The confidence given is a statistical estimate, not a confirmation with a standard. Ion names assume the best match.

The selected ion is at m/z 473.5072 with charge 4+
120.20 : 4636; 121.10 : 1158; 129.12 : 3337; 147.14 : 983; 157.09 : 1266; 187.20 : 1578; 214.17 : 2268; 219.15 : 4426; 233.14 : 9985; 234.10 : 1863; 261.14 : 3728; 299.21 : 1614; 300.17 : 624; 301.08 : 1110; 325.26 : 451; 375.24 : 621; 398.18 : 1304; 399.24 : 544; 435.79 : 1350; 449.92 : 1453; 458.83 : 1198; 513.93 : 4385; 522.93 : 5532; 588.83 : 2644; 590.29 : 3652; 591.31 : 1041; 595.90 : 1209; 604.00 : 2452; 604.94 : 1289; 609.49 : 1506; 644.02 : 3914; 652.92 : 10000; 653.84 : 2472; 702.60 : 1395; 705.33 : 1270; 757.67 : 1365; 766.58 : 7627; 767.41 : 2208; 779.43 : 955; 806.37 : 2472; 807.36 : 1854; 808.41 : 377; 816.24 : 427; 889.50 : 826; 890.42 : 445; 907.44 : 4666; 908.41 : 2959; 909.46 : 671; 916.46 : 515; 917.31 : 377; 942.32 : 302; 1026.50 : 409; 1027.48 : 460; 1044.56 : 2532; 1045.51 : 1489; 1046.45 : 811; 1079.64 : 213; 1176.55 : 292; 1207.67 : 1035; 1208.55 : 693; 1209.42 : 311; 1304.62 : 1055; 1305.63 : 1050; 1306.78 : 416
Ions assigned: y11++ (652.92), a2 (233.14), y14++ (766.58), y9++ (522.93), y8 (907.44), immonium F (120.20), y9-H2O++ (513.93), y11-H2O++ (644.02), b2 (261.14), y5 (590.29), y1-H2O (129.12), y8 iso1 (908.41), y9 (1044.56), y7 (806.37), y9 iso1 (1045.51), y11+++ (435.79), y3-H2O (398.18), y6 (705.33), y11 (1304.62), y11 iso1 (1305.63), y5 iso1 (591.31), y10 (1207.67), y1 (147.14), y16++ (889.50), y10 iso1 (1208.55), y9-NH3 (1027.48), y9-H2O (1026.50)
Ranked matches:
#1 IFVGGLPYHTTDSSLRK - 0.99
PTMs: none
Calculated mass: 1889.9999 Da
Bond coverage: 11 of 16
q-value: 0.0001
Observed mass: 1890.000 Da

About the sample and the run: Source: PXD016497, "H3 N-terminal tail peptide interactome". The specimen is from Xenopus laevis. Sample conditions: material: egg extract; extract: biotinylated H3.3 N-terminal tail peptide pull-down, streptavidin beads. Enzyme used for proteolysis: trypsin. These are HCD spectra acquired on Orbitrap Fusion. Expect fragment mass errors of up to 0.5 m/z.